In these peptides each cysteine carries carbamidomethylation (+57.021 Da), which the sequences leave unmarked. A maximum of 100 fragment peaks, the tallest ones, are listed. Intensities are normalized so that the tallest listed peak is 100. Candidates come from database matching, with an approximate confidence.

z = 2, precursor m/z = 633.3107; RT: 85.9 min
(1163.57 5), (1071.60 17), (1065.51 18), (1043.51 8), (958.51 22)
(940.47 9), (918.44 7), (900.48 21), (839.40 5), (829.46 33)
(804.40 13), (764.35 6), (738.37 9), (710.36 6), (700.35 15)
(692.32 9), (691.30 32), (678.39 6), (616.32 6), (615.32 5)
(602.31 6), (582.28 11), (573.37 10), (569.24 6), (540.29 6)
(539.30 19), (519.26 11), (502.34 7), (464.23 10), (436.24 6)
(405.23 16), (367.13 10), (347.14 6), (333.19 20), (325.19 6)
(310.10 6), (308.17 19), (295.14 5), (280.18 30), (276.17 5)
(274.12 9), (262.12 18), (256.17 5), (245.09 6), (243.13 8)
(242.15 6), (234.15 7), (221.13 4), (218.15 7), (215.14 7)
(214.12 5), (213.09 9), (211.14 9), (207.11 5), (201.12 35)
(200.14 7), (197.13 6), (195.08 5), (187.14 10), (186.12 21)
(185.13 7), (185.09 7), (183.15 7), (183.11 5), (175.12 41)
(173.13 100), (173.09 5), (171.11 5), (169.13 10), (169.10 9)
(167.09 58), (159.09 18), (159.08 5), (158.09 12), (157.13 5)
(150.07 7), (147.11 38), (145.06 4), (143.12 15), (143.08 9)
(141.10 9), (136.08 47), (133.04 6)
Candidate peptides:
1. TVFNIGDGEWK (99%)
Modified residues: none
Elemental formula: C58H84N14O18
Species: Cupriavidus metallidurans
Measured neutral mass: 1264.607 Da
Stretches of unproven order: T1-V2, N4-I5, G6-D7
What each peak is:
  147.11 y1
  333.19 y2
  519.26 y4
  691.30 y6
  918.44 y8
  1065.51 y9
  201.12 b2
  804.40 b8
  183.11 b2-H2O
  615.32 b6-NH3
  173.13 a2
  159.09 immonium W

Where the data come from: Species of origin: Cupriavidus metallidurans CH34. Sample conditions: medium: Tris-buffered mineral salt medium with sodium gluconate. Digestion protease: trypsin. The instrument in this experiment was Orbitrap Exploris 480; ions were fragmented by HCD.